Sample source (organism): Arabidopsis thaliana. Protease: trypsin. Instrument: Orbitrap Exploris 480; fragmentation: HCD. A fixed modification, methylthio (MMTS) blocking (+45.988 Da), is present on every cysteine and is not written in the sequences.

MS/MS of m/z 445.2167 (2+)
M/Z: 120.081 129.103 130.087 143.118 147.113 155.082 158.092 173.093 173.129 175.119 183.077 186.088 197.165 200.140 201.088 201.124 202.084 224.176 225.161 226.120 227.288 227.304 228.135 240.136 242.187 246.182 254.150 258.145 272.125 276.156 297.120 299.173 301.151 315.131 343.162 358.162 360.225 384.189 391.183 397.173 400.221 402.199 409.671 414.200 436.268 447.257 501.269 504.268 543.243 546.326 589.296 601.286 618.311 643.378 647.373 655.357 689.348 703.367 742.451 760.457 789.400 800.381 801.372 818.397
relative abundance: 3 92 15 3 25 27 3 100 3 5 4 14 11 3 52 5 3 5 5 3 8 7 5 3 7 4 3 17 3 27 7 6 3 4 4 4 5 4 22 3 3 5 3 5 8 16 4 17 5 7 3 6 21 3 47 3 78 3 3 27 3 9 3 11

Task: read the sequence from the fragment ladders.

The neutral mass of the precursor (m/z 445.2167, 2+) is 888.419 Da.

y series, read from the C-terminus, starting from water plus a proton (19.018):
y1 147.113: +128.095 = K
y2 276.156: +129.043 = E
y3 391.183: +115.027 = D
y4 504.268: +113.085 = L/I
y5 618.311: +114.043 = N
y6 689.348: +71.037 = A
y7 818.397: +129.049 = E
Between the last y ion and the whole peptide (MH+): 71.03 = A

b ions: N-terminus first, starting mass one proton (1.007):
b2 201.088: +200.081 = a gap (could be A + E, in either order)
b3 272.125: +71.037 = A

matched_peptide = AEANLDEK; calculated_mass = 888.419 Da. Note that the steps do not separate L from I.

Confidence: firm, 99%
Assigned peaks: a2 = 173.093, y1-H2O = 129.103, y6 = 689.348, b2 = 201.088, y2 = 276.156, y1 = 147.113, y3 = 391.183, y5 = 618.311, y4 = 504.268, y2-H2O = 258.145, y1-NH3 = 130.087, int. AN = 186.088, y7 = 818.397, y7-H2O = 800.381, int. EAN-H2O = 297.120, y5-NH3 = 601.286, int. ANL = 299.173, int. NL = 228.135, int. ANLD = 414.200, int. LDE = 358.162, int. NLD = 343.162, b2-H2O = 183.077, int. EAN = 315.131, y7-NH3 = 801.372, b3 = 272.125, int. NL-CO = 200.140, int. AN-CO = 158.092